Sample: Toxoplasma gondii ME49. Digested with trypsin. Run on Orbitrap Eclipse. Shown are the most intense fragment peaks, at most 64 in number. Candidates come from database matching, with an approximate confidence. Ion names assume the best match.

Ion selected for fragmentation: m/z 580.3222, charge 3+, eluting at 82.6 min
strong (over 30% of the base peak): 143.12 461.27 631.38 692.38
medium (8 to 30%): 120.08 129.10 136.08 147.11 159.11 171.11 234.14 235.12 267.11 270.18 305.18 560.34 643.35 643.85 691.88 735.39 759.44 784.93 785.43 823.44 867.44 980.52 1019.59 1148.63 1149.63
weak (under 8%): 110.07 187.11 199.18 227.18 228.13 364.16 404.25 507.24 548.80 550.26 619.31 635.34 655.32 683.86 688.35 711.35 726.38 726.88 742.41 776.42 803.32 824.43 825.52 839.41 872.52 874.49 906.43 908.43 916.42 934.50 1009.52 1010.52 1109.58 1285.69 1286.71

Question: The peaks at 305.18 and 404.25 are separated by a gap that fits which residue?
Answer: Observed 99.07, residue mass 99.07, matched to valine (V).

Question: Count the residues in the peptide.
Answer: 17 amino acid residues.

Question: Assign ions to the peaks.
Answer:
110.07 Imm-H
120.08 Imm-F
129.10 y1-H2O+
143.12 a2+
147.11 y1+
159.11 int VS-CO
171.11 b2+
187.11 int VS
228.13 int AVG
234.14 y2+
235.12 int PH
267.11 int HE
270.18 b3+
305.18 y3+
364.16 int PHE
404.25 y4+
461.27 y5+
560.34 y6+
631.38 y7+
643.35 y12++
643.85 y12++ isotope
691.88 y13++
692.38 y13++ isotope
726.38 y14-H2O++
726.88 y14-NH3++
735.39 y14++
742.41 y8-NH3+
759.44 y8+
776.42 y15-NH3++
784.93 y15++
785.43 y15++ isotope
867.44 b8+
872.52 y9+
980.52 b9+
1019.59 y10+
1148.63 y11+
1149.63 y11+ isotope
1285.69 y12+

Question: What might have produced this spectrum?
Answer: {"GIVSPHEFLQAVGVASK": 0.99}

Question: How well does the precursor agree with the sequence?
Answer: Referenced to the computed m/z of 580.3211, the error is +2.0 ppm.